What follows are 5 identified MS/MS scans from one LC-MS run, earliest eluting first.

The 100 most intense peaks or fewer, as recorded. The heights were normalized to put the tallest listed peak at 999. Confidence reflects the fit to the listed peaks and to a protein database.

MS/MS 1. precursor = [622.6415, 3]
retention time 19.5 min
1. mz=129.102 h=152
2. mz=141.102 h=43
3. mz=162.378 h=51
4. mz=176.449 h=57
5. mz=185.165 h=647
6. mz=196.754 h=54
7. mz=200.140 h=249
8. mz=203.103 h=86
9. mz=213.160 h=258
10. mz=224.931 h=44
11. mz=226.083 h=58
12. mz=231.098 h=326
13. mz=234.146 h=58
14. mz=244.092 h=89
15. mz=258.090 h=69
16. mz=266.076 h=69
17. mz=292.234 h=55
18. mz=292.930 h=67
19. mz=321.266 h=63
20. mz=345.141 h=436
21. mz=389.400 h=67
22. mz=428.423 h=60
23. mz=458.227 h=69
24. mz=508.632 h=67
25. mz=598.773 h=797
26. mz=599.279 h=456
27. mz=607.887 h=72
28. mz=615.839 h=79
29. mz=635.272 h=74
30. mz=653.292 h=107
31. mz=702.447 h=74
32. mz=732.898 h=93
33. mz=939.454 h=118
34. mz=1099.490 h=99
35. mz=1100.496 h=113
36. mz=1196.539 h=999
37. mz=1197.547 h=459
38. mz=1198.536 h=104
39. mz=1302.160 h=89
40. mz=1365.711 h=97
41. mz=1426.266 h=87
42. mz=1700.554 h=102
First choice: VLTENIPC[Carbamidomethyl]GTKGTTC[Carbamidomethyl]SK
Confidence: fairly confident
Alternative assignments: none
Mods: carbamidomethylation on C8 and carbamidomethylation on C15; Backbone bonds with an ion: 6 of 16; Protein: Mucin-5AC (LOC106587462, A0ABM3E1Z7)
Marked peaks: 234.146 = y2 +SK | 653.292 = y6 | 939.454 = y9 +GTK | 1099.490 = y10 +C[Carbamidomethyl] | 1196.539 = y11 +P | 598.773 = y11^2 | 213.160 = b2 +VL | 129.102 = y1-H2O | 185.165 = a2 | 203.103 = internal-TT | 226.083 = internal-EN-H2O | 231.098 = internal-TE | 244.092 = internal-EN | 258.090 = internal-PC[Carbamidomethyl] | 345.141 = internal-TEN | 458.227 = internal-LTEN | 599.279 = y11^2 13C | 1100.496 = y10 13C | 1197.547 = y11 13C

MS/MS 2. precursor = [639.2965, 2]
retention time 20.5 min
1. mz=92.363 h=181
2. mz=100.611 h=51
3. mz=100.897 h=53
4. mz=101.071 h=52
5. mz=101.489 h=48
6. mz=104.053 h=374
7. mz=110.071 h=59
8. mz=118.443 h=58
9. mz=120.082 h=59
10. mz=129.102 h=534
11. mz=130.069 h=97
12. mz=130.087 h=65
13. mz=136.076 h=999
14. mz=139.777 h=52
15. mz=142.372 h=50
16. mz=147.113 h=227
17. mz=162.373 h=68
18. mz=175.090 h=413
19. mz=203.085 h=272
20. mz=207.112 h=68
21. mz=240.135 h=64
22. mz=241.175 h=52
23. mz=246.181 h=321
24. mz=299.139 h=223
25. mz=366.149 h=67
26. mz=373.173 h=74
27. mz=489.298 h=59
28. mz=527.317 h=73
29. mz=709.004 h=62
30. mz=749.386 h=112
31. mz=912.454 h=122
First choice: MAYYMEKDVK
Confidence: confident
Alternative assignments: none
Mods: none; Backbone bonds with an ion: 6 of 9
Marked peaks: 147.113 = y1 +K | 246.181 = y2 +V | 489.298 = y4 +KD | 749.386 = y6 +ME | 912.454 = y7 +Y | 203.085 = b2 +MA | 366.149 = b3 +Y | 129.102 = y1-H2O | 130.087 = y1-NH3 | 175.090 = a2 | 373.173 = internal-EKD | 104.053 = Imm-M | 136.076 = Imm-Y

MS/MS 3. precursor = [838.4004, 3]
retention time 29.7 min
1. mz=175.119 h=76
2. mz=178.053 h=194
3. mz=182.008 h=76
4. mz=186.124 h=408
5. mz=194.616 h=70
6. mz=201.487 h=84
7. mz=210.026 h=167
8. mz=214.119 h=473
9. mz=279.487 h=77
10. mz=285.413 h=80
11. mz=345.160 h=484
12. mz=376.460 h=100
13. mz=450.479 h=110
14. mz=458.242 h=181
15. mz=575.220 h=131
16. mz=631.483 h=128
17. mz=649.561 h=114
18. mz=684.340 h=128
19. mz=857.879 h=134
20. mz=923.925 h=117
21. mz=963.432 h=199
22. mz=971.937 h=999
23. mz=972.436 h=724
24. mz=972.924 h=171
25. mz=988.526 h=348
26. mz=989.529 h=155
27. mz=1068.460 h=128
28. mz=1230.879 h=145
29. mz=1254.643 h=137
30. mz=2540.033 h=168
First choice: NVMLLPMGSSDDGAHSQNEKLNR
Confidence: fairly confident
Alternative assignments: none
Mods: none; Backbone bonds with an ion: 6 of 22; Protein: Cytosolic non-specific dipeptidase (LOC106588296, A0A1S3PZH2)
Marked peaks: 175.119 = y1 +R | 988.526 = y8 | 971.937 = y18^2 | 214.119 = b2 +NV | 345.160 = b3 +M | 458.242 = b4 +L | 963.432 = y18-NH3^2 | 186.124 = a2 | 972.436 = y18^2 13C | 989.529 = y8 13C

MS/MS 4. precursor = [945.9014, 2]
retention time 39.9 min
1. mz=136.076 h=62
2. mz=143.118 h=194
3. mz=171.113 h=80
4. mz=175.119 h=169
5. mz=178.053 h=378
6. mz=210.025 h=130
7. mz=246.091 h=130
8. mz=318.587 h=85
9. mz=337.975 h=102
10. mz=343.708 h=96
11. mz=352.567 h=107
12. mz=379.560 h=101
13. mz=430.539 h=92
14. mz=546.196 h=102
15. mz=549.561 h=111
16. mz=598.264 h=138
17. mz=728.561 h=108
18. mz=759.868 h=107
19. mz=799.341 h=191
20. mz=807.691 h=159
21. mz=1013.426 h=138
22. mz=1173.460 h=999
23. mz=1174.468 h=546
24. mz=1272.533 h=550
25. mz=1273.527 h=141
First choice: GLESTMVC[Carbamidomethyl]VDNSEYMR
Confidence: fairly confident
Alternative assignments: none
Mods: carbamidomethylation on C8; Backbone bonds with an ion: 7 of 15
Marked peaks: 175.119 = y1 +R | 598.264 = y4 +EYM | 799.341 = y6 +NS | 1013.426 = y8 +VD | 1173.460 = y9 +C[Carbamidomethyl] | 1272.533 = y10 +V | 171.113 = b2 +GL | 143.118 = a2 | 136.076 = Imm-Y | 1174.468 = y9 13C | 1273.527 = y10 13C

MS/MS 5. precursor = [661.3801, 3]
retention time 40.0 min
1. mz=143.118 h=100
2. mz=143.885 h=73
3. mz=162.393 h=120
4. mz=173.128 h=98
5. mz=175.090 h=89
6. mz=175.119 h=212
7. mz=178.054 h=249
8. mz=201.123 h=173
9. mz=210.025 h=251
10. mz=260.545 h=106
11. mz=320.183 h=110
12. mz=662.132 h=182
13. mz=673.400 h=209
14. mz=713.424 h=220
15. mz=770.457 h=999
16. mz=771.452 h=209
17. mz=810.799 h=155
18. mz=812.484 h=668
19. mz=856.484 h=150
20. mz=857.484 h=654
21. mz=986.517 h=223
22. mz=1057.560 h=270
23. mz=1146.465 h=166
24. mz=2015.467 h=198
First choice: ALKEASLVIAESPSGLQLR
Confidence: fairly confident
Alternative assignments: none
Mods: none; Backbone bonds with an ion: 8 of 18
Marked peaks: 175.119 = y1 +R | 673.400 = y6 | 770.457 = y7 +P | 857.484 = y8 +S | 986.517 = y9 +E | 1057.560 = y10 +A | 713.424 = b7 | 812.484 = b8 +V | 173.128 = internal-SL-CO | 201.123 = internal-SL

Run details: Organism: Salmo salar. The study tested how diets with graded levels of black soldier fly larvae meal or paste, replacing part of the protein of a fishmeal and plant protein control diet, affect gut health, immune response and the skin mucus proteome of pre-smolt Atlantic salmon. Seven diets (two controls, three larvae meal levels, two larvae paste levels) were fed to triplicate tanks for seven weeks, and skin mucus from three fish per diet was analysed by label-free proteomics. Skin mucus soluble protein (20 µg in PBS, pH 8 with ammonium bicarbonate) digested with trypsin overnight; nanoLC (Ultimate 3000) coupled to Q Exactive LC-MS/MS; MaxQuant label-free (MaxLFQ) quantification against salmon proteome. Sample details: material: skin mucus; time: 7 weeks of feeding. The peptides come from proteins digested with trypsin. MS/MS on Q Exactive, fragmentation by HCD.